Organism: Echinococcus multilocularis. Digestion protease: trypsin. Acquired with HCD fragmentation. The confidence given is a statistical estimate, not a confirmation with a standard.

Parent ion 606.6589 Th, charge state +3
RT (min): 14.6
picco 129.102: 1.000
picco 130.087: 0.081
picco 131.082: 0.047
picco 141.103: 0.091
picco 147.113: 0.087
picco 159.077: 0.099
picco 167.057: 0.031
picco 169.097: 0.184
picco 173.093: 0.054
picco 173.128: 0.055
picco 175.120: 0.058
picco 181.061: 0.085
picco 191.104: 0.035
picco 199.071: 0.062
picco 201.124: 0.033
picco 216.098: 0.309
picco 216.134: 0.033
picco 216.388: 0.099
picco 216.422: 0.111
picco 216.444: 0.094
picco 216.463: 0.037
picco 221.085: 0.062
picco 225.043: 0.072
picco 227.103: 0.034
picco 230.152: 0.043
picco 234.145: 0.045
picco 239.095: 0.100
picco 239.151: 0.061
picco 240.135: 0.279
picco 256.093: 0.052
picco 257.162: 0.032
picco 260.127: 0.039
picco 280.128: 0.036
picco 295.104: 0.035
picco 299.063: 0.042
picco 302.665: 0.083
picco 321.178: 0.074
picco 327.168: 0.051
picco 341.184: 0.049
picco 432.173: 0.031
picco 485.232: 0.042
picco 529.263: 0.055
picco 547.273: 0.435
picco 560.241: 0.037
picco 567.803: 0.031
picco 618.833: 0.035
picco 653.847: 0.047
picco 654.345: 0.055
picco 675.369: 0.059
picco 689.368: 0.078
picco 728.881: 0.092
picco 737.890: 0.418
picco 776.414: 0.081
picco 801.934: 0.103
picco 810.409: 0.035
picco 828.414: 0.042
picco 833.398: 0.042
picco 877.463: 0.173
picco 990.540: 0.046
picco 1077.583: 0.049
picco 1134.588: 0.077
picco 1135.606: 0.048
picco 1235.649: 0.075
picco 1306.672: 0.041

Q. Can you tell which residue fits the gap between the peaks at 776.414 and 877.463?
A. gap=101.049; residue=threonine (T); residue mass=101.048

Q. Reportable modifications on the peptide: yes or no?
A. Modifications to report: none.

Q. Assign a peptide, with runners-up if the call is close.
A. SQKPAATGSLTTKPESSK (very strong)

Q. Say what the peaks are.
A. 147.113 = y1, 234.145 = y2, 321.178 = y3, 547.273 = y5, 675.369 = y6, 776.414 = y7, 877.463 = y8, 990.540 = y9, 1077.583 = y10, 1134.588 = y11, 567.803 = y11 2+, 1235.649 = y12, 1306.672 = y13, 653.847 = y13 2+, 689.368 = y14 2+, 737.890 = y15 2+, 801.934 = y16 2+, 216.098 = b2, 828.414 = b9, 129.102 = y1-H2O, 130.087 = y1-NH3, 216.134 = y2-H2O, 529.263 = y5-H2O, 728.881 = y15-H2O 2+, 199.071 = b2-NH3, 327.168 = b3-NH3, 810.409 = b9-H2O, 131.082 = int. TG-CO, 141.103 = int. PA-CO, 159.077 = int. TG, 169.097 = int. PA, 173.093 = int. AT, 173.128 = int. SL-CO, 201.124 = int. SL, 227.103 = int. PE, 230.152 = int. TK, 240.135 = int. PAA, 257.162 = int. QK, 341.184 = int. PAAT, 485.232 = int. PAATGS, 654.345 = y13 2+ M+1

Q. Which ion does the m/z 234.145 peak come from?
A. Peak m/z 234.145 -> y2: the last 2 residues (SK), charge 1+.

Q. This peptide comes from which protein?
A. Large ribosomal subunit protein eL6 (EmuJ_000322250, A0A068XV25), residues 1543 to 1560.

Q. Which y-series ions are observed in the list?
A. y1, y2, y3, y5, y6, y7, y8, y9, y10, y11, y12, y13, y14, y15 and y16.